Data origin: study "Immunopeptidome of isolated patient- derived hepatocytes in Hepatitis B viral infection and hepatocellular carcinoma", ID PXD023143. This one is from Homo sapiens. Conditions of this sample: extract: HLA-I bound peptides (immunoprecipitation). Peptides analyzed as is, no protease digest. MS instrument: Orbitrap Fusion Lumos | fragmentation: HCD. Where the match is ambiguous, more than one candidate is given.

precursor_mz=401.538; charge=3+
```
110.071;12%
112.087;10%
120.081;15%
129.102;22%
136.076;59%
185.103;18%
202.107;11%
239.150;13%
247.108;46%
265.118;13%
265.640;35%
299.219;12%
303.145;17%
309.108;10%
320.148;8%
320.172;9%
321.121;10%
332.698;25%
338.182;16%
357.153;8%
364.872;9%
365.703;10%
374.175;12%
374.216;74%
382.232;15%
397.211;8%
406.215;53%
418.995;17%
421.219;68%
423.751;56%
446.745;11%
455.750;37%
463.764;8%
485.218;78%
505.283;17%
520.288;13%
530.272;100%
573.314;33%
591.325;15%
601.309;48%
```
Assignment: EYVRAVYRM[Oxidation] - good, 90%
Modified residues: oxidation on M9 | Elemental formula: C53H83N15O15S | Intensity explained: 65% | Cleavages seen: 3 of 8 | Protein: Cytochrome P450 4V2 (CYP4V2, Q6ZWL3) | Protein positions: 218-226 | Precursor neutral mass: 1201.592 Da
Annotation: b(4)-H2O at 530.272, y(3) at 485.218, y(6)-CH4SO^2 at 374.216, y(3)-CH4SO at 421.219, imm Y at 136.076, y(7)-CH4SO^2 at 423.751, y(6)^2 at 406.215, b(5)-H2O at 601.309, y(7)^2 at 455.750, b(4)-H2O^2 at 265.640, y(5)-CH4SO at 591.325, a(2) at 265.118, y(4)-CH4SO at 520.288, b(3)-H2O at 374.175, imm R-NH3 at 112.087, internal YR at 320.172